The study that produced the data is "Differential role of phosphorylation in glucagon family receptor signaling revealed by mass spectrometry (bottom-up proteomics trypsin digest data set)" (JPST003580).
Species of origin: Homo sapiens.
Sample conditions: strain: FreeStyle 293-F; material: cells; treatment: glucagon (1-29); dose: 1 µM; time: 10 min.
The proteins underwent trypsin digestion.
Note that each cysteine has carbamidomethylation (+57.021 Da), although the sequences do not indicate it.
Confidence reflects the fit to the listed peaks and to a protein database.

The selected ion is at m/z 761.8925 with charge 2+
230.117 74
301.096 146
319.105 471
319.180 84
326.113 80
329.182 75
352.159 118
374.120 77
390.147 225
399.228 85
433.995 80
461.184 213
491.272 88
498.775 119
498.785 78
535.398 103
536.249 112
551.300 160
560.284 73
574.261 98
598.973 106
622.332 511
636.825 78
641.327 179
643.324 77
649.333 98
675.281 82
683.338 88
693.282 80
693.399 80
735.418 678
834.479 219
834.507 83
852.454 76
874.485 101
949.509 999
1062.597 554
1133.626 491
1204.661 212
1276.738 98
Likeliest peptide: CSAAALDVLANVYR
Confidence: 0.99
PTMs: only the fixed ones | Explained intensity: 67% | Cleavages seen: 8 of 13 | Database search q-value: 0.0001 | From protein: Transportin-1 (TNPO1, Q92973) | Protein positions: 386-399 | Stretches of unproven order: C1-A3, N11-R14
Identified fragments:
ion	m/z
b3-H2O+	301.10
b3+	319.11
b4+	390.15
b5+	461.18
y4+	551.30
b6+	574.26
y5+	622.33
y6+	735.42
y7+	834.48
y8+	949.51
y9+	1062.60
y10+	1133.63
y11+	1204.66